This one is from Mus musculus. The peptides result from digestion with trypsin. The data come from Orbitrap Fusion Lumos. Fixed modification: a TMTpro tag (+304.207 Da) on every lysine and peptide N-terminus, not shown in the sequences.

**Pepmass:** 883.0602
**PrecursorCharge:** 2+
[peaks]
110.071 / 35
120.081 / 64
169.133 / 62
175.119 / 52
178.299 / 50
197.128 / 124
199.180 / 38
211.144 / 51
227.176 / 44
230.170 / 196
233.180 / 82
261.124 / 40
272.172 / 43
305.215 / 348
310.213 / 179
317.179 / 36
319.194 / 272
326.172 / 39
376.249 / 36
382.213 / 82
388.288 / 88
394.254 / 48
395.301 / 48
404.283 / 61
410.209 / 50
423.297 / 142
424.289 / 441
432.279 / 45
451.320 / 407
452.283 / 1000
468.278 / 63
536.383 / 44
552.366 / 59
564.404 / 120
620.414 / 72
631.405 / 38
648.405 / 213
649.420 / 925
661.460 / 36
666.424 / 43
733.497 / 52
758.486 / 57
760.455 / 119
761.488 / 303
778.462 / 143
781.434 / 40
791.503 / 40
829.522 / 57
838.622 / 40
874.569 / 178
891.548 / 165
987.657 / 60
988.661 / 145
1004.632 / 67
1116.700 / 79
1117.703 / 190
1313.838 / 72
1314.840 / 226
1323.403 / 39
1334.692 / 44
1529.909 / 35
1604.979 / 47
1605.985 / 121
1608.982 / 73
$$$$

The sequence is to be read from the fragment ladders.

The precursor has m/z 883.0602 and charge 2+, which gives a neutral mass of 1764.106 Da.

y series, read from the C-terminus, starting from water plus a proton (19.018):
y1 451.320: +432.302 = K(+304.21)
y2 552.366: +101.046 = T
y3 649.420: +97.054 = P
y4 778.462: +129.042 = E
y5 891.548: +113.086 = L/I
y6 1004.632: +113.084 = L/I
y ion 1313.838: +309.206 = unidentified residues
From the last y ion up to MH+: 451.28 = F with the terminal +304.21

Here is the b series, read from the N-terminus and starting from a proton (1.007):
b1 452.283: +451.276 = F with the terminal +304.21
b3 648.405: +196.122 = tentatively P + V, order unknown
b4 761.488: +113.083 = L/I
b5 874.569: +113.081 = L/I
b6 987.657: +113.088 = L/I
b7 1116.700: +129.043 = E
From: last b ion; to: whole peptide (MH+ - H2O); difference: 630.40 = unidentified residues

These steps get as far as F[196.122 Da]LLLEPTK, leaving the gaps open. Read L as L or I.

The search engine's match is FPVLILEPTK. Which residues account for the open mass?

196.122 = PV (calculated 196.121)
Total: 1764.105 Da calculated, 1764.106 Da from the precursor.

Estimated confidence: 0.99
Assigned peaks:
120.081  F immonium
169.133  int. PV-CO
197.128  int. PV
199.180  int. LI-CO
227.176  int. LI
305.215  whole tag
310.213  int. PVL
423.297  int. PVLI
424.289  a1
451.320  y1
452.283  b1
536.383  int. PVLIL
552.366  y2
620.414  a3
631.405  y3-H2O
648.405  b3
649.420  y3
733.497  a4
760.455  y4-H2O
761.488  b4
778.462  y4
874.569  b5
891.548  y5
987.657  b6
1004.632  y6
1116.700  b7
1313.838  y9